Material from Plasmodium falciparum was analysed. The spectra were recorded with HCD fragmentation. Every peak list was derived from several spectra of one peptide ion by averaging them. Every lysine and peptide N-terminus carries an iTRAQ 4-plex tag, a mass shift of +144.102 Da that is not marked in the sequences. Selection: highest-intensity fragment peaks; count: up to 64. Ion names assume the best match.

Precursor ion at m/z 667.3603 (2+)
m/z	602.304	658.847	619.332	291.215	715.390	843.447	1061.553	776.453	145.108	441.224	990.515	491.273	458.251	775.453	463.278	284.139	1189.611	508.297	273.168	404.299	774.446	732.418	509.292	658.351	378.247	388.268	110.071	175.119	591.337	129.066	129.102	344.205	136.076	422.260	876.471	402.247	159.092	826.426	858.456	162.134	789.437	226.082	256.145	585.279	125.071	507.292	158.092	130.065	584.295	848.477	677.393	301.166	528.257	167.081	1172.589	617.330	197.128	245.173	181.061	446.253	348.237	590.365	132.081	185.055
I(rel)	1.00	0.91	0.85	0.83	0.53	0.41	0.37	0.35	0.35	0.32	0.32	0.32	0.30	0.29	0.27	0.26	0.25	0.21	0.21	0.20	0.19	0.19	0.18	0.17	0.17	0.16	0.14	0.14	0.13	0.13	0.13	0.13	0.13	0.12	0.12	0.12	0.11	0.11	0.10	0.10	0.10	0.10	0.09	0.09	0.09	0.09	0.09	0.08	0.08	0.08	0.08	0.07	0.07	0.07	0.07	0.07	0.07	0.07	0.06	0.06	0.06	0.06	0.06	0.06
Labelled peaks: 602.304 -> y5+ | 658.847 -> parent-NH3++ | 619.332 -> b4+ | 715.390 -> y6+ | 843.447 -> y7+ | 1061.553 -> y9+ | 145.108 -> tag ion | 441.224 -> y3-NH3+ | 990.515 -> y8+ | 491.273 -> b3+ | 458.251 -> y3+ | 463.278 -> a3+ | 284.139 -> PW internal | 273.168 -> b1+ | 732.418 -> b5+ | 658.351 -> parent-H2O++ | 175.119 -> y1+ | 591.337 -> a4+ | 344.205 -> b2+ | 876.471 -> b7+ | 159.092 -> Imm-W | 826.426 -> y7-NH3+ | 858.456 -> b7-H2O+ | 789.437 -> b6+ | 256.145 -> PW-CO internal | 585.279 -> y5-NH3+ | 158.092 -> y1-NH3+ | 584.295 -> y5-H2O+ | 848.477 -> a7+ | 528.257 -> y4-NH3+ | 245.173 -> a1+
Rank 1: QAFQIGSPWR
Assignment confidence: 0.99
PTMs: only the fixed ones
Molecular formula: C59[13C]3H92N17[15N]O15
Monoisotopic mass: 1332.7061 Da
Bonds covered: 8 of 9
Order not fixed by the main ion series: P8-W9